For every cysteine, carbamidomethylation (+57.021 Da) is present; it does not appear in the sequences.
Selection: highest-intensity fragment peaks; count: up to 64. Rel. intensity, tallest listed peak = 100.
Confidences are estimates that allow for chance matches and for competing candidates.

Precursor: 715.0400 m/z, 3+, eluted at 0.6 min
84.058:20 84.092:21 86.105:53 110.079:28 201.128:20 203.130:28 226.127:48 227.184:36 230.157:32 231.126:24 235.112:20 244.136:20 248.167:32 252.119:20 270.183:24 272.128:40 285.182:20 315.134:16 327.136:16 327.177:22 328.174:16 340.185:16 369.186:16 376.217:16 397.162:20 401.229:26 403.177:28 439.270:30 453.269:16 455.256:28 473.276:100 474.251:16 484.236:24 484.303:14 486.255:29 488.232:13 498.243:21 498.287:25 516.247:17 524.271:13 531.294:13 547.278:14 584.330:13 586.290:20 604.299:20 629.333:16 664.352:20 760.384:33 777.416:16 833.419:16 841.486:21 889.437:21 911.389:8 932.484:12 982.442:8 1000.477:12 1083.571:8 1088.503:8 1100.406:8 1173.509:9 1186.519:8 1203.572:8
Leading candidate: MVDGVLLLVDAQEGVMPQTK (strong)
Monoisotopic mass: 2142.1065 Da; Mass error: -3.9 ppm; Matched intensity: 16%; Observed mass: 2142.098 Da; Order not shown by the fragments: M1-L8, D10-Q12, E13-M16, Q18-K20
Interpreted peaks:
ion	m/z
y3	376.22
y4	473.28
y8	889.44
y11	1203.57
b8	841.49
y4-H2O	455.26
y9-NH3	1000.48
y11-NH3	1186.52

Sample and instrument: The sample: organism: Helicobacter pylori. Cleavage enzyme: trypsin.